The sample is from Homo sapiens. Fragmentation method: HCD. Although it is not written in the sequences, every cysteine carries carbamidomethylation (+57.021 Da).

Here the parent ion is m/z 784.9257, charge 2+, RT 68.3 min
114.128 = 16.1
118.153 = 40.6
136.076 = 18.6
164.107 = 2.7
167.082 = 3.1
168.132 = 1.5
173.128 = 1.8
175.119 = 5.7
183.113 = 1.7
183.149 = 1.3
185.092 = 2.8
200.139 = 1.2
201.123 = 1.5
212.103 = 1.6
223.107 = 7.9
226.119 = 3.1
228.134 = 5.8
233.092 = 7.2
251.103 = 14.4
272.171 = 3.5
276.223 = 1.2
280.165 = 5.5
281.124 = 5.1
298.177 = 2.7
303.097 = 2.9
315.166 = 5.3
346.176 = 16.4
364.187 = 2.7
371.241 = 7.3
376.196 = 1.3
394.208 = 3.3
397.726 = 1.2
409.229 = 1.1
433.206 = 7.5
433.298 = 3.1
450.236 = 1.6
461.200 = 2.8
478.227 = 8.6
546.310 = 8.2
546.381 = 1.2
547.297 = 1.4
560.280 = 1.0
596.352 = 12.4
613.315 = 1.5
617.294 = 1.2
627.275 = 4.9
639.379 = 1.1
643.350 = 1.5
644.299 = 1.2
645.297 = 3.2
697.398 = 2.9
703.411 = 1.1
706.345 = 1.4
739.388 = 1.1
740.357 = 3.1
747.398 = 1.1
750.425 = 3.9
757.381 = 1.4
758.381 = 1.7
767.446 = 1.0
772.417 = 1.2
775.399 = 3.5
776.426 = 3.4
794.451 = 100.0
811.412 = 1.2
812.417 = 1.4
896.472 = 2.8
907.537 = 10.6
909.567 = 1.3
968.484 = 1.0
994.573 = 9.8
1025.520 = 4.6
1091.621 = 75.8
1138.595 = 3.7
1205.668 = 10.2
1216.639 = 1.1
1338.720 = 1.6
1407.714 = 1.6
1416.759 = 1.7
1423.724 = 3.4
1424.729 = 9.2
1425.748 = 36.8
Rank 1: YSLNPSLPTPQPVR (confidence 99%)
Mods: none | Chemical formula: C71H113N19O21 | Monoisotopic mass: 1567.8358 Da | Residues whose order the peaks leave open: Y1-S2, P10-Q11, P12-V13
Labelled peaks: y1 175.119 | y3 371.241 | y5 596.352 | y6 697.398 | y7 794.451 | y7(2+) 397.726 | y8 907.537 | y9 994.573 | y10 1091.621 | y10(2+) 546.310 | y11 1205.668 | b2 251.103 | b3 364.187 | b4 478.227 | b7 775.399 | b2-H2O 233.092 | b3-H2O 346.176 | b4-NH3 461.200 | b6-H2O 644.299 | b7-H2O 757.381 | a2 223.107 | a4 450.236 | internal-PS-H2O 167.082 | internal-SL-CO 173.128 | internal-SL-H2O 183.113 | internal-PS 185.092 | internal-LN-CO 200.139 | internal-SL 201.123 | internal-NP 212.103 | internal-PQ 226.119 | internal-LN 228.134 | internal-PSL-H2O 280.165 | internal-PSL 298.177 | internal-SLN 315.166 | imm Y 136.076